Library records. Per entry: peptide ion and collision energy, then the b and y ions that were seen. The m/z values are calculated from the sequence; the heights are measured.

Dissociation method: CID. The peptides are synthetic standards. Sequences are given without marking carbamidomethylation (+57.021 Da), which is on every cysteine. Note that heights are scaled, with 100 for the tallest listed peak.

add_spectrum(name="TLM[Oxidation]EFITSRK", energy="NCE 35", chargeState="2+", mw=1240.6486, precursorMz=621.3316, MZ=np.array([215.139, 303.214, 362.174, 376.227, 390.246, 491.217, 491.294, 514.266, 548.279, 570.808, 604.378, 638.285, 751.370, 751.446, 852.417, 880.489, 939.449, 1027.524, 1095.550, 1140.608]), h=np.array([7, 5, 7, 6, 13, 49, 49, 100, 10, 17, 61, 13, 42, 42, 5, 38, 4, 26, 16, 1]), ann=["b2", "y2", "b3", "y6++", "y3", "b4", "y4", "y8++", "b9++", "y9++", "y5", "b5", "b6", "y6", "b7", "y7", "b8", "y8", "b9", "y9"])

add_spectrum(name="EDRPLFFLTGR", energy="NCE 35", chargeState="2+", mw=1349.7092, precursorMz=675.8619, MZ=np.array([232.140, 245.077, 306.161, 333.188, 370.708, 401.178, 427.250, 446.272, 453.229, 475.777, 498.231, 509.771, 553.827, 560.295, 593.341, 611.315, 611.341, 740.409, 758.383, 853.493, 905.452, 950.546, 1018.536, 1106.647, 1119.583, 1176.605, 1221.674]), h=np.array([1, 1, 1, 1, 1, 11, 1, 4, 1, 2, 1, 1, 100, 1, 8, 66, 66, 7, 3, 2, 3, 39, 4, 1, 2, 4, 1]), ann=["y2", "b2", "b5++", "y3", "y6++", "b3", "y7++", "y4", "b7++", "y8++", "b4", "b8++", "y9++", "b9++", "y5", "b5", "y10++", "y6", "b6", "y7", "b7", "y8", "b8", "y9", "b9", "b10", "y10"])

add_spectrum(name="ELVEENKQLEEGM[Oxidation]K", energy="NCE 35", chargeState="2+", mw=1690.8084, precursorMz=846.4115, MZ=np.array([243.134, 294.148, 342.202, 351.170, 471.245, 480.212, 489.750, 542.288, 546.771, 600.288, 609.255, 611.293, 699.841, 714.330, 722.339, 725.348, 773.359, 850.398, 970.484, 978.492, 1083.568, 1092.535, 1212.611, 1221.578, 1341.653, 1350.621, 1398.675, 1449.689, 1545.710, 1562.773]), h=np.array([4, 6, 5, 35, 15, 65, 8, 11, 15, 23, 41, 17, 18, 17, 57, 100, 23, 9, 31, 36, 50, 66, 73, 44, 51, 30, 9, 8, 12, 1]), ann=["b2", "y2", "b3", "y3", "b4", "y4", "y8++", "b9++", "y9++", "b5", "y5", "y10++", "b12++", "b6", "y6", "y12++", "b13++", "y7", "b8", "y8", "b9", "y9", "b10", "y10", "b11", "y11", "b12", "y12", "b13", "y13"])

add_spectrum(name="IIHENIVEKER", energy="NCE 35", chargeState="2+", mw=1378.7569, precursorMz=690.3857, MZ=np.array([227.175, 304.162, 304.164, 364.234, 387.229, 410.240, 432.257, 444.251, 493.277, 508.772, 538.809, 561.299, 577.302, 607.320, 633.844, 660.367, 720.404, 773.452, 819.472, 887.495, 948.515, 1016.537, 1076.610, 1153.596, 1205.652]), h=np.array([3, 2, 2, 11, 3, 1, 12, 1, 7, 1, 1, 7, 100, 7, 19, 22, 6, 9, 4, 23, 10, 23, 5, 10, 4]), ann=["b2", "y2", "b5++", "b3", "y6++", "b7++", "y3", "y7++", "b4", "y8++", "b9++", "y4", "y9++", "b5", "y10++", "y5", "b6", "y6", "b7", "y7", "b8", "y8", "b9", "y9", "b10"])

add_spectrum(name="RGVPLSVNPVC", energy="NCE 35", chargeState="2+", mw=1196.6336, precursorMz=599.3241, MZ=np.array([179.048, 214.130, 262.171, 278.117, 305.687, 313.198, 355.221, 375.170, 410.251, 412.243, 460.769, 489.213, 510.303, 523.335, 588.281, 610.367, 675.313, 709.436, 788.397, 823.478, 885.450, 920.531, 984.518, 1019.600, 1041.540]), h=np.array([19, 1, 1, 2, 1, 18, 1, 62, 1, 7, 37, 43, 54, 11, 2, 4, 8, 48, 1, 82, 23, 1, 1, 100, 1]), ann=["y1", "b2", "b5++", "y2", "b6++", "b3", "b7++", "y3", "b4", "b8++", "b9++", "y4", "b10++", "b5", "y5", "b6", "y6", "b7", "y7", "b8", "y8", "b9", "y9", "b10", "y10"])

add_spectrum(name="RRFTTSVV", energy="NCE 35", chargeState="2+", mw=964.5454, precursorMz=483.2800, MZ=np.array([217.155, 281.166, 304.187, 313.210, 331.690, 375.206, 405.229, 405.234, 424.741, 460.278, 506.282, 561.326, 653.350, 662.373, 749.405, 809.452, 848.474]), h=np.array([9, 5, 1, 18, 9, 62, 1, 1, 100, 10, 1, 1, 2, 1, 3, 5, 3]), ann=["y2", "b4++", "y3", "b2", "b5++", "b6++", "y7++", "y4", "b7++", "b3", "y5", "b4", "y6", "b5", "b6", "y7", "b7"])

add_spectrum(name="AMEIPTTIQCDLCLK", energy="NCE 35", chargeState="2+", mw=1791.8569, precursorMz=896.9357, MZ=np.array([260.197, 332.127, 420.228, 445.212, 468.717, 525.260, 533.312, 542.264, 575.783, 626.307, 643.312, 648.339, 674.834, 731.376, 744.360, 795.897, 808.369, 857.444, 861.417, 936.428, 985.502, 1049.512, 1145.533, 1150.559, 1251.607, 1260.560, 1348.660, 1373.644, 1461.744, 1533.675, 1590.787, 1646.759, 1721.827]), h=np.array([1, 12, 3, 10, 1, 1, 2, 1, 1, 1, 1, 2, 62, 16, 5, 3, 8, 8, 1, 21, 3, 11, 1, 7, 4, 2, 100, 2, 2, 1, 1, 2, 1]), ann=["y2", "b3", "y3", "b4", "y7++", "y8++", "y4", "b5", "y9++", "y10++", "b6", "y5", "y11++", "y12++", "b7", "y13++", "y6", "b8", "y14++", "y7", "b9", "y8", "b10", "y9", "y10", "b11", "y11", "b12", "y12", "b13", "y13", "b14", "y14"])

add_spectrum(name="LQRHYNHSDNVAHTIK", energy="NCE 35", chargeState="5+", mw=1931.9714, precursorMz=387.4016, MZ=np.array([147.113, 166.773, 179.108, 181.126, 199.629, 242.150, 249.655, 260.197, 261.489, 268.159, 271.477, 285.174, 299.831, 317.163, 328.842, 334.708, 346.174, 349.690, 361.245, 374.528, 391.730, 398.251, 406.712, 412.542, 422.531, 449.243, 455.553, 466.897, 475.241, 479.232, 492.759, 498.303, 512.583, 518.757, 524.919, 535.310, 558.601, 561.289, 564.617, 569.341, 576.271, 596.296, 607.303, 618.310, 633.292, 668.409, 682.826, 698.373, 718.345, 768.371, 782.452, 786.874, 812.416, 897.479, 949.475, 984.511]), h=np.array([12, 1, 1, 4, 3, 5, 20, 6, 3, 26, 1, 13, 1, 66, 41, 12, 38, 7, 50, 13, 13, 6, 17, 6, 46, 43, 64, 50, 100, 10, 28, 31, 3, 13, 13, 3, 19, 7, 4, 22, 9, 2, 1, 3, 59, 4, 30, 2, 11, 1, 1, 1, 5, 1, 1, 1]), ann=["y1", "y4+++", "b4+++", "y3++", "b3++", "b2", "y4++", "y2", "y7+++", "b4++", "b6+++", "y5++", "y8+++", "b7+++", "y9+++", "y6++", "b8+++", "b5++", "y3", "y10+++", "y7++", "b3", "b6++", "y11+++", "b10+++", "y8++", "b11+++", "y12+++", "b7++", "b12+++", "y9++", "y4", "y13+++", "b8++", "b13+++", "b4", "b14+++", "y10++", "y14+++", "y5", "b9++", "b15+++", "y15+++", "y11++", "b10++", "y6", "b11++", "b5", "b12++", "y13++", "y7", "b13++", "b6", "y8", "b7", "y9"])

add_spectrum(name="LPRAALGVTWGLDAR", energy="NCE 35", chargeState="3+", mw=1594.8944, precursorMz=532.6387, MZ=np.array([175.119, 181.095, 184.126, 211.144, 246.156, 255.163, 266.148, 311.705, 340.216, 359.188, 361.183, 367.245, 389.750, 409.711, 438.282, 440.274, 459.246, 474.267, 487.756, 509.319, 531.289, 533.314, 561.825, 579.817, 615.336, 618.367, 622.404, 675.880, 679.425, 693.386, 711.399, 717.368, 778.493, 818.416, 879.541, 917.484, 974.505, 1122.642]), h=np.array([6, 1, 1, 3, 100, 1, 1, 1, 3, 52, 29, 3, 41, 64, 1, 82, 5, 50, 4, 5, 3, 1, 55, 1, 1, 28, 7, 41, 14, 4, 8, 83, 57, 37, 33, 1, 1, 1]), ann=["y1", "y3++", "b3++", "b2", "y2", "b5++", "y5++", "b6++", "b7++", "y6++", "y3", "b3", "b8++", "y7++", "b4", "b9++", "y8++", "y4", "y9++", "b5", "y5", "b10++", "b11++", "y11++", "y12++", "b12++", "b6", "b13++", "b7", "y13++", "b14++", "y6", "b8", "y7", "b9", "y8", "y9", "b11"])